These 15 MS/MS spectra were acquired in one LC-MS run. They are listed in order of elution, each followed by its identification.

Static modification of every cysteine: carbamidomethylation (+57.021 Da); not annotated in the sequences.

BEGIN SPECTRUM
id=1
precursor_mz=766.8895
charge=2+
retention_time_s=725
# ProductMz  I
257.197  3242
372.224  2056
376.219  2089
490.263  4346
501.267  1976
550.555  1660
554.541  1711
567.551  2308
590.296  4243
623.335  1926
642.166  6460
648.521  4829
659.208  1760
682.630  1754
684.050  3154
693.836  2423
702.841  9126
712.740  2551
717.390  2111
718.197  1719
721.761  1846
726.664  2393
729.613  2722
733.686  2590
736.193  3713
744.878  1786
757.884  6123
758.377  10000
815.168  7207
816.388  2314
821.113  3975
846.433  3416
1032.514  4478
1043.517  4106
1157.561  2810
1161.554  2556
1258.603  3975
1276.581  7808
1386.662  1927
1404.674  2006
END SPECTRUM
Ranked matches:
- KKDEWEQVNTQK | 0.99
Modified residues: none | Organism: Toxoplasma gondii | Residues the ladder does not order: Q7-V8
Ions assigned: 257.20 -> b2+; 372.22 -> b3+; 376.22 -> y3+; 490.26 -> y4+; 501.27 -> b4+; 693.84 -> b11++; 702.84 -> y11++; 717.39 -> y6+; 757.88 -> precursor-H2O++; 758.38 -> precursor-NH3++; 816.39 -> b6+; 846.43 -> y7+; 1032.51 -> y8+; 1043.52 -> b8+; 1157.56 -> b9+; 1161.55 -> y9+; 1258.60 -> b10+; 1276.58 -> y10+; 1386.66 -> b11+; 1404.67 -> y11+

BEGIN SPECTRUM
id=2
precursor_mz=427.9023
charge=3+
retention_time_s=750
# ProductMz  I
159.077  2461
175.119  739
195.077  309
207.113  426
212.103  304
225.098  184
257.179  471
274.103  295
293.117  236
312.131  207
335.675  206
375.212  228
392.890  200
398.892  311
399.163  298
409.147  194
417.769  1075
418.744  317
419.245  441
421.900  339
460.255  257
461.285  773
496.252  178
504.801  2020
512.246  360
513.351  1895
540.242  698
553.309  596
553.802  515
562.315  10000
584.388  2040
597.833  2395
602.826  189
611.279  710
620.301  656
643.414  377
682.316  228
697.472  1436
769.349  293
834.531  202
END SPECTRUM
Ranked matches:
- SADSSHLAPLKR | 0.99
Modified residues: none | Organism: Toxoplasma gondii | Residues the ladder does not order: P9-K11
Ions assigned: 159.08 -> b2+; 175.12 -> y1+; 225.10 -> SH internal; 257.18 -> y4++; 274.10 -> b3+; 293.12 -> b6++; 312.13 -> SSH internal; 375.21 -> y10+++; 398.89 -> y11+++; 417.77 -> y7++; 421.90 -> precursor-H2O+++; 461.29 -> y8++; 504.80 -> y9++; 513.35 -> y4+; 553.31 -> y10-H2O++; 553.80 -> y10-NH3++; 562.32 -> y10++; 584.39 -> y5+; 597.83 -> y11++; 697.47 -> y6+; 769.35 -> b8+; 834.53 -> y7+

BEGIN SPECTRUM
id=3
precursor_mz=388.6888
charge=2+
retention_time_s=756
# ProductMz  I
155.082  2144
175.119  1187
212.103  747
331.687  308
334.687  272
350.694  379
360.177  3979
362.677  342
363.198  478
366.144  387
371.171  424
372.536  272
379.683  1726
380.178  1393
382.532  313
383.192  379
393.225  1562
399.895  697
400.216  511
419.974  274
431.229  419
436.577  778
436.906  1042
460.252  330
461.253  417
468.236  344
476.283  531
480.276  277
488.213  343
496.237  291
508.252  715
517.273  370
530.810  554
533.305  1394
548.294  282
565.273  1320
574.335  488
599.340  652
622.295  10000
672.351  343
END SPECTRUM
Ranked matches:
- GPGGDFAR | 0.99
Modified residues: none | Organism: Toxoplasma gondii | Residues the ladder does not order: F6-A7
Ions assigned: 155.08 -> b2+; 175.12 -> y1+; 212.10 -> b3+; 360.18 -> y7++; 366.14 -> b5-H2O+; 379.68 -> precursor-H2O++; 380.18 -> precursor-NH3++; 393.23 -> y3+; 508.25 -> y4+; 565.27 -> y5+; 622.30 -> y6+

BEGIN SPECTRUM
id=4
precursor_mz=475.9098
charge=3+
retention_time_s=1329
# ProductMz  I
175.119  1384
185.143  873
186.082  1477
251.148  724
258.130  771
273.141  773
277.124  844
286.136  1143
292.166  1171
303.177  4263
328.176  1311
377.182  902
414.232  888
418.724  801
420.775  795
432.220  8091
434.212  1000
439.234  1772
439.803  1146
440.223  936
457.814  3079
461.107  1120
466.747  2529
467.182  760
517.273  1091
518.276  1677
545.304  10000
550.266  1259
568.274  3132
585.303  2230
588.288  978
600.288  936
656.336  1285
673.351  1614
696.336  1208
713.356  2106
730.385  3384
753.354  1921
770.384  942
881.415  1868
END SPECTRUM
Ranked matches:
- KYFEQGQLEQR | 0.99
Modified residues: none | Organism: Toxoplasma gondii | Residues the ladder does not order: K1-Y2
Ions assigned: 175.12 -> y1+; 292.17 -> b2+; 303.18 -> y2+; 328.18 -> y5-H2O++; 377.18 -> b6++; 432.22 -> y3+; 439.23 -> b3+; 545.30 -> y4+; 550.27 -> b4-H2O+; 568.27 -> b4+; 656.34 -> y5-NH3+; 696.34 -> b5+; 713.36 -> y6-NH3+; 730.39 -> y6+; 753.35 -> b6+; 881.42 -> b7+

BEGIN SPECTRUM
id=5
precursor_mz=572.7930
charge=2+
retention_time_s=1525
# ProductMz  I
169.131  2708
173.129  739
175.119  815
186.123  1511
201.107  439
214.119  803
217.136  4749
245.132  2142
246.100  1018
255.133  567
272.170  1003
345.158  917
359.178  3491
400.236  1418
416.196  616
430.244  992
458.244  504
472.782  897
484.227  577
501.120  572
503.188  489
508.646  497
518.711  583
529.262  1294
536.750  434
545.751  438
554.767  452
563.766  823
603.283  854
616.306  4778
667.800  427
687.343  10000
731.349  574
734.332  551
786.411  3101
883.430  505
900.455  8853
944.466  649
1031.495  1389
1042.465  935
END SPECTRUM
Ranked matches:
- IMNVASEGAPR | 0.99
Modified residues: none | Organism: Toxoplasma gondii | Residues the ladder does not order: A5-A9
Ions assigned: 175.12 -> y1+; 186.12 -> NV-CO internal; 214.12 -> NV internal; 217.14 -> a2+; 245.13 -> b2+; 272.17 -> y2+; 345.16 -> MNV internal; 359.18 -> b3+; 416.20 -> MNVA internal; 458.24 -> b4+; 687.34 -> y7+; 786.41 -> y8+; 883.43 -> y9-NH3+; 900.46 -> y9+; 1031.50 -> y10+

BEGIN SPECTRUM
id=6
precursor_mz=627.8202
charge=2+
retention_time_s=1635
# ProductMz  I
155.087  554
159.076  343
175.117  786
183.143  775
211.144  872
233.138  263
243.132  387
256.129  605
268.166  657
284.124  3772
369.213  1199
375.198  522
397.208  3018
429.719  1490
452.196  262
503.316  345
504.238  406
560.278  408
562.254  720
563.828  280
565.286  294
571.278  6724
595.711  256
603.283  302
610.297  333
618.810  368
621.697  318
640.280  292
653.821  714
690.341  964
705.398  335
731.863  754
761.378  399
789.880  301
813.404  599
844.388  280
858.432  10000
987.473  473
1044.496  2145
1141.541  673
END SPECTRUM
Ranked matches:
- LPGEPASVEAER | 0.99
Modified residues: none | Organism: Toxoplasma gondii | Residues the ladder does not order: S7-V8, A10-E11
Ions assigned: 159.08 -> AS internal; 175.12 -> y1+; 211.14 -> b2+; 256.13 -> PAS internal; 268.17 -> b3+; 284.12 -> PGE internal; 369.21 -> a4+; 375.20 -> y3+; 397.21 -> b4+; 429.72 -> y8++; 504.24 -> y4+; 571.28 -> y11++; 618.81 -> precursor-H2O++; 690.34 -> y6+; 761.38 -> y7+; 858.43 -> y8+; 987.47 -> y9+; 1044.50 -> y10+; 1141.54 -> y11+

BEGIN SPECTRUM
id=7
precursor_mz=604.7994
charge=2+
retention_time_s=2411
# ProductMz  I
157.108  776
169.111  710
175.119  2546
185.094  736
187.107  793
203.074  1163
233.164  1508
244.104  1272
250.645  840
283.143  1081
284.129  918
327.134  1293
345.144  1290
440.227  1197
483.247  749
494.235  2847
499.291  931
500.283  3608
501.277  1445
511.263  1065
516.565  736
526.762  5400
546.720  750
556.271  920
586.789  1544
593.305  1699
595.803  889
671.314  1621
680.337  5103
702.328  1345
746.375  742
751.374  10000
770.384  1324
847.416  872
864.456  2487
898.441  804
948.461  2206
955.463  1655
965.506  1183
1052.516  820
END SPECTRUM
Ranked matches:
- GGETLASVGFDR | 0.99
Modified residues: none | Organism: Toxoplasma gondii | Residues the ladder does not order: G1-E3, G9-D11
Ions assigned: 157.11 -> y1-H2O+; 175.12 -> y1+; 187.11 -> SV internal; 345.14 -> b4+; 494.24 -> y4+; 593.31 -> y5+; 680.34 -> y6+; 751.37 -> y7+; 864.46 -> y8+; 965.51 -> y9+

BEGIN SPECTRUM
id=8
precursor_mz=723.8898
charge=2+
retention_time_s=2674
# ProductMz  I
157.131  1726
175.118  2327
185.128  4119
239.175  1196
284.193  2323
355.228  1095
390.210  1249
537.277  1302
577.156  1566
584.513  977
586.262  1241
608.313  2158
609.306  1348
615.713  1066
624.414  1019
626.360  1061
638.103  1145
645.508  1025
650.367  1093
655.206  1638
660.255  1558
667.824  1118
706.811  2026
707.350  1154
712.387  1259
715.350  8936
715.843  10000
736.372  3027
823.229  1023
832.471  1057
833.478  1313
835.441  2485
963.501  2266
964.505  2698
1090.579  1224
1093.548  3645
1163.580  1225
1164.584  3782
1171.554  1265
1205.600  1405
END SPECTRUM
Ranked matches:
- ALVAEQVQAFSQR | 0.99
Modified residues: none | Organism: Toxoplasma gondii | Residues the ladder does not order: A1-L2, A4-E5, S11-Q12
Ions assigned: 157.13 -> a2+; 175.12 -> y1+; 185.13 -> b2+; 284.19 -> b3+; 390.21 -> y3+; 537.28 -> y4+; 608.31 -> y5+; 736.37 -> y6+; 835.44 -> y7+; 963.50 -> y8+; 964.51 -> y8+ M+1; 1163.58 -> y10+

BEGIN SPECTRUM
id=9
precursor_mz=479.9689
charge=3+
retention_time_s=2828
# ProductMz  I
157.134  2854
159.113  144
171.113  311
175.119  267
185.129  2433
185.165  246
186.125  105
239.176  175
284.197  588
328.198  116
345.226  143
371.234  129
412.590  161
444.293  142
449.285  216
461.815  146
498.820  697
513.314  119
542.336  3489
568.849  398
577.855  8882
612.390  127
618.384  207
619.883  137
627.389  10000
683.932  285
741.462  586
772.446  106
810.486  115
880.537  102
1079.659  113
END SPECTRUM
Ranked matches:
- ALVASVRPSIVGLR | 0.99
Modified residues: none | Organism: Toxoplasma gondii | Residues the ladder does not order: P8-I10, G12-L13
Ions assigned: 157.13 -> a2+; 171.11 -> VA internal; 175.12 -> y1+; 185.13 -> b2+; 284.20 -> b3+; 328.20 -> y3-NH3+; 345.23 -> y3+; 371.23 -> y7++; 444.29 -> y4+; 449.29 -> y8++; 498.82 -> y9++; 542.34 -> y10++; 568.85 -> y11-H2O++; 577.86 -> y11++; 618.38 -> y12-H2O++; 627.39 -> y12++; 683.93 -> y13++; 741.46 -> y7+; 880.54 -> y8-NH3+

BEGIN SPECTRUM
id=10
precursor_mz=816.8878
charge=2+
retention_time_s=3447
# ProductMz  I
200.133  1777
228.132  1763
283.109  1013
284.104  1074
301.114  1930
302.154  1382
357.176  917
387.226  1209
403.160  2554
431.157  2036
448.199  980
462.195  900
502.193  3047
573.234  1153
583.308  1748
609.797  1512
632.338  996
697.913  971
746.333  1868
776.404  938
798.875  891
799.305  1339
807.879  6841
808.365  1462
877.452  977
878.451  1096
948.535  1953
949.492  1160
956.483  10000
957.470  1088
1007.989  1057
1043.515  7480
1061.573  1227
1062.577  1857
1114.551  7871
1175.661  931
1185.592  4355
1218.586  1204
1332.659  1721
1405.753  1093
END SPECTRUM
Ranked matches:
- QGDFAASPLYSFSSR | 0.90
Modified residues: none | Organism: Toxoplasma gondii | Residues the ladder does not order: Q1-D3, P8-R15
Ions assigned: 301.11 -> b3+; 431.16 -> b4-NH3+; 502.19 -> b5-NH3+; 573.23 -> b6-NH3+; 807.88 -> precursor-H2O++; 808.37 -> precursor-NH3++; 956.48 -> y8+; 1043.52 -> y9+; 1114.55 -> y10+; 1185.59 -> y11+; 1332.66 -> y12+
Probably mixed in: NLETLLATHSLYTR, 2+, precursor 816.44. Ions: 228.13 -> b2+; 357.18 -> b3+; 776.40 -> y6+; 877.45 -> y7+; 1061.57 -> y9+

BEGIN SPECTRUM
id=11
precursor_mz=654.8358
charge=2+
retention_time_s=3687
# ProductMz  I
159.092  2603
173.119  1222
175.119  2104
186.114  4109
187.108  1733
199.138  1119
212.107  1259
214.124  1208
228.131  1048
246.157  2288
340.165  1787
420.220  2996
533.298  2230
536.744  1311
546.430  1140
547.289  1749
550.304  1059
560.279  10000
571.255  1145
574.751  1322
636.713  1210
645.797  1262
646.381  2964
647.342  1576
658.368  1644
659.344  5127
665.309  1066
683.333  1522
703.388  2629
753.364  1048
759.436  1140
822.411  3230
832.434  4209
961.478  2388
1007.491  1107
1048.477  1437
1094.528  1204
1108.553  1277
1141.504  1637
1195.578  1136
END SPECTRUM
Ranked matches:
- LSFEEGVQMLR | 0.99
Modified residues: none | Organism: Toxoplasma gondii | Residues the ladder does not order: G6-L10
Ions assigned: 175.12 -> y1+; 703.39 -> y6+; 832.43 -> y7+; 961.48 -> y8+; 1108.55 -> y9+; 1195.58 -> y10+
Probably mixed in: NAHSATTWSGQYVGGAEAR, 3+, precursor 654.97. Ions: 246.16 -> y2+; 560.28 -> y6+; 659.34 -> y7+; 822.41 -> y8+; 1007.49 -> y10+; 1094.53 -> y11+; 1141.50 -> b11+

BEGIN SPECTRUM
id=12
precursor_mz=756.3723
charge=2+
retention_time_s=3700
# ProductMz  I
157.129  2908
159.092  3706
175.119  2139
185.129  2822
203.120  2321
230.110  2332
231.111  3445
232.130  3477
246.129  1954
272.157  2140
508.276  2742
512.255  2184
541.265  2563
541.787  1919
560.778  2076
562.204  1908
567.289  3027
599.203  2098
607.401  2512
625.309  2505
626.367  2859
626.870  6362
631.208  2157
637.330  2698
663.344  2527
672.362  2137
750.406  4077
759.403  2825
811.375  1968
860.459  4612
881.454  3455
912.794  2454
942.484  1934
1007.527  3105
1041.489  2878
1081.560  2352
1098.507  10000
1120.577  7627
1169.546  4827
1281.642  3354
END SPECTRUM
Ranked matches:
- LASAAGCMLEYIGR | 0.99
Modified residues: only the fixed ones | Organism: Toxoplasma gondii | Residues the ladder does not order: L1-A2, E10-G13
Ions assigned: 175.12 -> y1+; 185.13 -> b2+; 272.16 -> b3+; 637.33 -> y5+; 750.41 -> y6+; 881.45 -> y7+; 1041.49 -> y8+; 1098.51 -> y9+; 1169.55 -> y10+

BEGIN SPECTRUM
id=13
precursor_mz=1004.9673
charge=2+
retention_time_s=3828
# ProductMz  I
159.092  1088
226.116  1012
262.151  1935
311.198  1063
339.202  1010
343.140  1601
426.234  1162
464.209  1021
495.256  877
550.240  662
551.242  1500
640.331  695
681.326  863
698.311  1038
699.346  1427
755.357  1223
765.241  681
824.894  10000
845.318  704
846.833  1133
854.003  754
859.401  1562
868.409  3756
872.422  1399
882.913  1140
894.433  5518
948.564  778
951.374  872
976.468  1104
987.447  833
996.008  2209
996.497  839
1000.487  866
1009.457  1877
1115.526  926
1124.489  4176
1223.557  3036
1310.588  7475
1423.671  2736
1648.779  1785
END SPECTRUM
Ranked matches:
- WSSPGALSVDDPVFSSDSR | 0.99
Modified residues: none | Organism: Toxoplasma gondii | Residues the ladder does not order: W1-S2, P4-A6, P12-V13, S16-D17, S18-R19
Ions assigned: 159.09 -> W immonium; 262.15 -> y2+; 339.20 -> PGAL internal; 343.14 -> b3-H2O+; 426.23 -> PGALS internal; 464.21 -> y4+; 551.24 -> y5+; 698.31 -> y6+; 699.35 -> b7+; 824.89 -> y16++; 859.40 -> y17-H2O++; 868.41 -> y17++; 894.43 -> y8+; 1009.46 -> y9+; 1124.49 -> y10+; 1223.56 -> y11+; 1310.59 -> y12+; 1423.67 -> y13+; 1648.78 -> y16+

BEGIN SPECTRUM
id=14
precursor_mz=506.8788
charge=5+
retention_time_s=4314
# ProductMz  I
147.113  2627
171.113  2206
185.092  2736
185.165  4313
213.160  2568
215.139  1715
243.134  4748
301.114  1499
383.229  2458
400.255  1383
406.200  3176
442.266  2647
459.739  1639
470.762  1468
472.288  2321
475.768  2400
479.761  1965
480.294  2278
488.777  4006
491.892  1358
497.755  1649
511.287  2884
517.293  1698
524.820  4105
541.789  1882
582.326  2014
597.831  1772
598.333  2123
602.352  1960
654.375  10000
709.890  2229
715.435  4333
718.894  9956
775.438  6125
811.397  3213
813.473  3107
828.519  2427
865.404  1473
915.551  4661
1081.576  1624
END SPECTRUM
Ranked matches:
- TPLAQANDAVLELIMHPHVPVHK | 0.98
Modified residues: none | Organism: Toxoplasma gondii | Residues the ladder does not order: T1-A4, N7-D8, A9-V10, P17-V19, P20-H22
Ions assigned: 147.11 -> y1+; 171.11 -> a2+; 185.17 -> VL-CO internal; 213.16 -> VL internal; 215.14 -> LE-CO internal; 243.13 -> LE internal; 301.11 -> AND internal; 383.23 -> b4+; 475.77 -> y8++; 480.29 -> y4+; 511.29 -> b5+; 517.29 -> y13+++; 582.33 -> b6+; 597.83 -> y10++; 598.33 -> y10++ M+1; 654.38 -> y11++; 709.89 -> y12-H2O++; 718.89 -> y12++; 775.44 -> y13++; 811.40 -> b8+; 813.47 -> y7+; 865.40 -> b9-NH3+; 1081.58 -> y9+

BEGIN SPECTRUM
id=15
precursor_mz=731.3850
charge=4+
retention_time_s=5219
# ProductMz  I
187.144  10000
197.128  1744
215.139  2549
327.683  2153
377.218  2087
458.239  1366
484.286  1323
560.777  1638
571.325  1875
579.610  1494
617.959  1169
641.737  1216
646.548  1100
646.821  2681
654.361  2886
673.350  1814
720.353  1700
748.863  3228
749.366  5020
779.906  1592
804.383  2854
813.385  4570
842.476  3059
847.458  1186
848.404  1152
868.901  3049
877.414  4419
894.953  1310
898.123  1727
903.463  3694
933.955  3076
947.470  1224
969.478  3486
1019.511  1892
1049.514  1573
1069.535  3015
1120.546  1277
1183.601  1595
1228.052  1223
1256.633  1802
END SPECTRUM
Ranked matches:
- TLPVFNLTVALQEGFTAADDAEKDKTK | 0.90
Modified residues: none | Organism: Toxoplasma gondii | Residues the ladder does not order: T1-L2, P3-V4, F5-L7, T8-V9, T16-A17, D19-K27
Ions assigned: 187.14 -> a2+; 197.13 -> b2-H2O+; 215.14 -> b2+; 458.24 -> PVFN internal; 560.78 -> y10++; 571.33 -> PVFNL internal; 646.82 -> y12++; 654.36 -> b6-H2O+; 720.35 -> y13++; 748.86 -> y14++; 749.37 -> y14++ M+1; 804.38 -> y15-H2O++; 813.39 -> y15++; 868.90 -> y16-NH3++; 877.41 -> y16++; 903.46 -> y25+++; 933.96 -> y17++; 969.48 -> y18++; 1049.51 -> y9+; 1069.54 -> y20++; 1120.55 -> y10+; 1256.63 -> y23++

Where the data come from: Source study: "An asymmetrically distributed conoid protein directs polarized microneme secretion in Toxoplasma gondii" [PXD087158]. Material from Toxoplasma gondii ME49 was analysed. Recorded for this sample: extract: streptavidin enrichment of biotinylated proteins, in-gel tryptic digest. The enzyme used for digestion was trypsin.